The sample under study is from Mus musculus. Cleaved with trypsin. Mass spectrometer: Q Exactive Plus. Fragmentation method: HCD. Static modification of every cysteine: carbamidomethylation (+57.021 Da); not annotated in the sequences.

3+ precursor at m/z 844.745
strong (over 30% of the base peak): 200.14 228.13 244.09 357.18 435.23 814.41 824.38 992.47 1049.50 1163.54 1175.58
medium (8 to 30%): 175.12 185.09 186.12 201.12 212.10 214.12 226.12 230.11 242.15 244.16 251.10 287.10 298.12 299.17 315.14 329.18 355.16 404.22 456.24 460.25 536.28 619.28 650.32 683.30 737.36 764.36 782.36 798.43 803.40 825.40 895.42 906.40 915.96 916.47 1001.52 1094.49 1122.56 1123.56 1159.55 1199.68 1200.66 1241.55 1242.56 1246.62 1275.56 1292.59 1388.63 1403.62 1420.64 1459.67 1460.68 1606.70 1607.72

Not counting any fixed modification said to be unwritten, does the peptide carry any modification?
None to report.

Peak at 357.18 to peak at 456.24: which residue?
The observed gap, 99.06, agrees with the residue mass of valine (V), 99.07.

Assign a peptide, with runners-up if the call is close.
{"DQLVTQLQWQENGPASSNTPYR": "99%"}

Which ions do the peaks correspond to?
{"b2": 244.09, "b3": 357.18, "y9": 992.47, "y10": 1049.50, "y7": 824.38, "y3": 435.23, "y11": 1163.54, "y6": 737.36, "y12": 1292.59, "y1": 175.12, "TQ internal": 230.11, "y12-NH3": 1275.56, "VT internal": 201.12, "QL internal": 242.15, "GPA internal": 226.12, "b4": 456.24, "y5": 650.32, "QW internal": 315.14, "y14 iso1": 1607.72, "b7": 798.43, "a3": 329.18, "y8": 895.42, "y13-NH3": 1403.62, "y4": 536.28, "TQ-H2O internal": 212.10, "y13": 1420.64, "y14": 1606.70}

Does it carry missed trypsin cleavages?
The peptide contains none.

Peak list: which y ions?
y1, y3, y4, y5, y6, y7, y8, y9, y10, y11, y12, y13 and y14.